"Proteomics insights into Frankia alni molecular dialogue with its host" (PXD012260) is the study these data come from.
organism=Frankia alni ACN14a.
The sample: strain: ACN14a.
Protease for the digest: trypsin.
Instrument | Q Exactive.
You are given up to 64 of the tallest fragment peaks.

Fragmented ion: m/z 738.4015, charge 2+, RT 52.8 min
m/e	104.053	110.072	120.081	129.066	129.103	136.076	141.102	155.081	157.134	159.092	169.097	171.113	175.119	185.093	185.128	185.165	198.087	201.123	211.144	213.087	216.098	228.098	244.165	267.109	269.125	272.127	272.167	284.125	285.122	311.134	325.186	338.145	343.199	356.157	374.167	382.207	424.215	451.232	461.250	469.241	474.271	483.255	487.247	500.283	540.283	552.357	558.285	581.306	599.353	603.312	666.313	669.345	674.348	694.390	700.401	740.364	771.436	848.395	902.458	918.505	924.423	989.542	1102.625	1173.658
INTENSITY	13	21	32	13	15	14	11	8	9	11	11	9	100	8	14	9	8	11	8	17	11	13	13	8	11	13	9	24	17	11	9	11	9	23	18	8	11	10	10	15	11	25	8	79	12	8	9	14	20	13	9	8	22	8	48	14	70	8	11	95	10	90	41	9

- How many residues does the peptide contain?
  The peptide has 15 residues.

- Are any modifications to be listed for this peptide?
  None.

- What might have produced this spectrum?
  GASSALAFATVPIDR
Confidence in the match: 90%

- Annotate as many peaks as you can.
  120.081 = imm. F, 129.066 = b2, 157.134 = AL-CO internal, 175.119 = y1, 185.128 = AL internal, 198.087 = b3-H2O, 201.123 = TV internal, 211.144 = PI internal, 216.098 = b3, 285.122 = b4-H2O, 343.199 = SALA internal, 356.157 = b5-H2O, 374.167 = b5, 469.241 = b6-H2O, 483.255 = y4-NH3, 487.247 = b6, 500.283 = y4, 540.283 = b7-H2O, 558.285 = b7, 599.353 = y5, 700.401 = y6, 771.436 = y7, 918.505 = y8, 989.542 = y9, 1102.625 = y10, 1173.658 = y11

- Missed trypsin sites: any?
  No site was missed.